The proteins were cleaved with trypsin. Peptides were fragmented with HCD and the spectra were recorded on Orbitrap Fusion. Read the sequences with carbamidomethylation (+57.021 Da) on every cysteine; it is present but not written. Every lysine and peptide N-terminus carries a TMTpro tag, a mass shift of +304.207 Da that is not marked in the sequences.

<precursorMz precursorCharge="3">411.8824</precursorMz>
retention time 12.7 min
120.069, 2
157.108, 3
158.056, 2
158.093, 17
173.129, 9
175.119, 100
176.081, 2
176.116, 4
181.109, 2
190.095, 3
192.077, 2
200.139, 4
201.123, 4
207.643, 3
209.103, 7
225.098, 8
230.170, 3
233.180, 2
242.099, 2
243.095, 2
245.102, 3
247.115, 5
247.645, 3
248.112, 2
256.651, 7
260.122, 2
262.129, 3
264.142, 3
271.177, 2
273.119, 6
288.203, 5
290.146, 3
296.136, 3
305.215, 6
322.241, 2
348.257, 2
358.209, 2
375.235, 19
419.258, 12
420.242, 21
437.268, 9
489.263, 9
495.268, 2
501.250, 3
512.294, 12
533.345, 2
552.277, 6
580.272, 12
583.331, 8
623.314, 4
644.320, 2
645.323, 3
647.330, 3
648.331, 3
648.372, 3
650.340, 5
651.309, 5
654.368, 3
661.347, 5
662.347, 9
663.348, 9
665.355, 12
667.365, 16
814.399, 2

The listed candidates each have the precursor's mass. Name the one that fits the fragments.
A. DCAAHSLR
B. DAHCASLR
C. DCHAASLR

Answer: A, DCAAHSLR. Compare the matched b and y ions: 11 for A, 5 for B and 7 for C.

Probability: 99%
Fragment ions:
157.108: y1-18
158.093: y1-17
173.129: int. SL-28
175.119: y1
181.109: int. AH-28
201.123: int. SL
209.103: int. AH
225.098: int. HS
247.645: y4-18^2
256.651: y4^2
271.177: y2-17
288.203: y2
296.136: int. AHS
305.215: intact tag
358.209: y3-17
375.235: y3
420.242: b1
495.268: y4-17
512.294: y4
552.277: a2
580.272: b2
583.331: y5
623.314: a3
651.309: b3
654.368: y6
814.399: y7